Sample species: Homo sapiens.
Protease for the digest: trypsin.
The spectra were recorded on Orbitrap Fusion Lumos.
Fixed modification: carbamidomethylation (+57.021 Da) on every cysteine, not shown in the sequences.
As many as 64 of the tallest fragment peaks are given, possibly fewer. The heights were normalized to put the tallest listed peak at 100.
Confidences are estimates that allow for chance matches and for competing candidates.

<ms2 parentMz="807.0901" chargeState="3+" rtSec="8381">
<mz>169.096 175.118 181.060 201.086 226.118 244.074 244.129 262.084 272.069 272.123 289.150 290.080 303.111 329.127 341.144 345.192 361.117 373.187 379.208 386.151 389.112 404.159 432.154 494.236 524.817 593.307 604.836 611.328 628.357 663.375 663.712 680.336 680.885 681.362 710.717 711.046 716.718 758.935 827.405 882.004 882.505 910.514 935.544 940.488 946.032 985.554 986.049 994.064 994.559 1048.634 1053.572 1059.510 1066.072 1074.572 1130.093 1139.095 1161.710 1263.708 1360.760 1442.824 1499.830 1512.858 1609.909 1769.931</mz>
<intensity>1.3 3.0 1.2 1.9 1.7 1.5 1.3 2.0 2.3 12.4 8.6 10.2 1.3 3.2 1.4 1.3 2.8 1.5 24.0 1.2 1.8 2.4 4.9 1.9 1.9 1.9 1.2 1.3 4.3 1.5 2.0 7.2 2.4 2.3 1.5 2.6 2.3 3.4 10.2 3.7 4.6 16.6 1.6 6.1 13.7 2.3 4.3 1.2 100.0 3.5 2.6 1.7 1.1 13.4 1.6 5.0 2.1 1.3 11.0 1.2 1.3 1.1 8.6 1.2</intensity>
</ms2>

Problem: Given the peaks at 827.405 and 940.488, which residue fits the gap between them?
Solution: The peaks are 113.083 apart, matching leucine or isoleucine (L/I) with residue mass 113.084.

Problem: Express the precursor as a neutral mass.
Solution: First m/z − 1.00728, then × 3: 2418.248 Da.

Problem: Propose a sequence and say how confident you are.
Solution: AAECPAGFVRPPLIIFSVDGFR
Confidence: 0.99

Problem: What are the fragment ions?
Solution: 169.096 int. PA, 175.118 y1, 201.086 int. AE, 226.118 int. PAG, 244.129 a3, 262.084 int. EC-CO, 272.069 int. EC-H2O, 272.123 b3, 290.080 int. EC, 329.127 int. CPA, 361.117 int. AEC, 373.187 int. PAGF, 379.208 y3, 386.151 int. CPAG, 404.159 a4, 432.154 b4, 494.236 y4, 593.307 y5, 628.357 int. PAGFVR, 680.336 y6, 680.885 y12 2+, 716.718 y19 3+, 758.935 y13 2+, 827.405 y7, 882.004 y15 2+, 882.505 y15 2+ iso1, 910.514 y16 2+, 940.488 y8, 946.032 y17 2+, 985.554 y18-H2O 2+, 986.049 y18-NH3 2+, 994.559 y18 2+, 1053.572 y9, 1059.510 b10, 1074.572 y19 2+, 1130.093 y20-H2O 2+, 1139.095 y20 2+, 1263.708 y11, 1360.760 y12, 1499.830 y13-NH3